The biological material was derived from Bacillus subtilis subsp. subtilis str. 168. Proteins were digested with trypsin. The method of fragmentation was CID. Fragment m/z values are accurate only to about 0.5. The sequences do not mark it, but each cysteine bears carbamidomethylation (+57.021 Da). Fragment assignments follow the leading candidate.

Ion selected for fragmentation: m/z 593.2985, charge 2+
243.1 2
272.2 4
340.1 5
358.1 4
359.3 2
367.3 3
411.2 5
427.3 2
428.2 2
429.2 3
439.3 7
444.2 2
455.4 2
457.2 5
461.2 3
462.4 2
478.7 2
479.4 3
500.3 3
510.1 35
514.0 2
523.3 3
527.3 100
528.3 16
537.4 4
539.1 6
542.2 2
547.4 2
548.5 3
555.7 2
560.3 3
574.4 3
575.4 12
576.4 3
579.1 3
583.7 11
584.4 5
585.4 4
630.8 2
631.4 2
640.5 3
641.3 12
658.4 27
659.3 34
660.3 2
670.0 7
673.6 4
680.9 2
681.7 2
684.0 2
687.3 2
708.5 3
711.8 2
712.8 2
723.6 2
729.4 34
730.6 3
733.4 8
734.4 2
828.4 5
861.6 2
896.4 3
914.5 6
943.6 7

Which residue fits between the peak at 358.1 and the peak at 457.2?
Gap of 99.1 observed, consistent with residue mass 99.1 for valine (V).

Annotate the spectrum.
272.2 y2, 527.3 y5, 658.4 y6, 729.4 y7, 828.4 y8, 358.1 b3, 457.2 b4, 659.3 b6, 914.5 b9, 340.1 b3-H2O, 439.3 b4-H2O, 896.4 b9-H2O, 429.2 a4, 641.3 b6-H2O or y6-NH3, 660.3 b6 isotope, 730.6 y7 isotope

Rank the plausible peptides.
ELDVAMPGTPR
Estimated confidence: 0.99

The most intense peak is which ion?
The peak at m/z 527.3 is the ion y5, which here means the last 5 residues (PGTPR), charge 1+.

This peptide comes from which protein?
Organic hydroperoxide resistance protein OhrA (ohrA, O34762), residues 28 to 38.